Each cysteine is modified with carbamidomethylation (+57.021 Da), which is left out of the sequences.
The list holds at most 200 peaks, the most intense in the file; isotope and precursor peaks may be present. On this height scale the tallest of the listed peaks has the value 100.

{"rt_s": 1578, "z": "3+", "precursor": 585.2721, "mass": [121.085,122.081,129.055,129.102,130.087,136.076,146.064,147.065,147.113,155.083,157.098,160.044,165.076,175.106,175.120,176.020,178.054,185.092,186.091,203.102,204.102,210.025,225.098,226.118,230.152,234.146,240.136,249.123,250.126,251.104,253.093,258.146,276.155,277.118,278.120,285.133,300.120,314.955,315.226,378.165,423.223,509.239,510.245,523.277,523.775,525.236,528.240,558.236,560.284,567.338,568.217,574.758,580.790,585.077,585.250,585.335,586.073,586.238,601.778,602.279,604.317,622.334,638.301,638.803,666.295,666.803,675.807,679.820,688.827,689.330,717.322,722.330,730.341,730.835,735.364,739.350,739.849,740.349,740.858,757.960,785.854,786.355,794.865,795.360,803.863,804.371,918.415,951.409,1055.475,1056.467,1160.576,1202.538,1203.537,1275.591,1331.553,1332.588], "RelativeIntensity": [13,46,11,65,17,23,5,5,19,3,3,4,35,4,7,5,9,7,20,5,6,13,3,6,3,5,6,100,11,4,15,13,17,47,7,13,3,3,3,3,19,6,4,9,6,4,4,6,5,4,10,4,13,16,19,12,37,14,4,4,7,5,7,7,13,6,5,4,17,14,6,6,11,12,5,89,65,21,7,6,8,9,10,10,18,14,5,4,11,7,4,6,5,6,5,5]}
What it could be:
- FETTDDSLREHFEK (0.99)
Modifications: none
Elemental formula: C76H112N20O28
Calculated monoisotopic mass: 1752.7955 Da
Error: -0.6 ppm
Explained intensity: 57%
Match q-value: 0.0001
Source protein: Heterogeneous nuclear ribonucleoprotein A3 (HNRNPA3, P51991)
Residues: 44-57
Organism: Homo sapiens
Peptide ends: one end was not made by the enzyme
Stretches of unproven order: S7-E10
Marked peaks:
- 129.10: y1-H2O
- 130.09: y1-NH3
- 147.11: y1
- 175.11: int. TT-CO
- 185.09: int. TT-H2O
- 203.10: int. TT
- 249.12: a2
- 250.13: a2 13C
- 258.15: y2-H2O
- 276.16: y2
- 277.12: b2
- 278.12: b2 13C
- 285.13: int. HF
- 378.17: b3
- 423.22: y3
- 523.28: y8^2
- 523.78: y8^2 13C
- 560.28: y4
- 580.79: y9^2
- 638.30: y10^2
- 638.80: y10^2 13C
- 666.30: b11^2
- 679.82: y11-H2O^2
- 688.83: y11^2
- 689.33: y11^2 13C
- 730.34: y12-H2O^2
- 730.84: b12-H2O^2
- 739.35: y12^2
- 739.85: y12^2 13C
- 740.35: y12^2 13C2
- 794.87: y13-H2O^2
- 795.36: y13-H2O^2 13C
- 803.86: y13^2
- 804.37: y13^2 13C
- 1160.58: y9
- 1275.59: y10

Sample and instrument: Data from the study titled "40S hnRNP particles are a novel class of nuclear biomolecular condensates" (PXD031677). The specimen is from Homo sapiens. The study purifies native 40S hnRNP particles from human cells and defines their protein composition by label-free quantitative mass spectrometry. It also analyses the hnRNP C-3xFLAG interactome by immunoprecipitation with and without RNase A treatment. Peptides were generated by digestion with trypsin.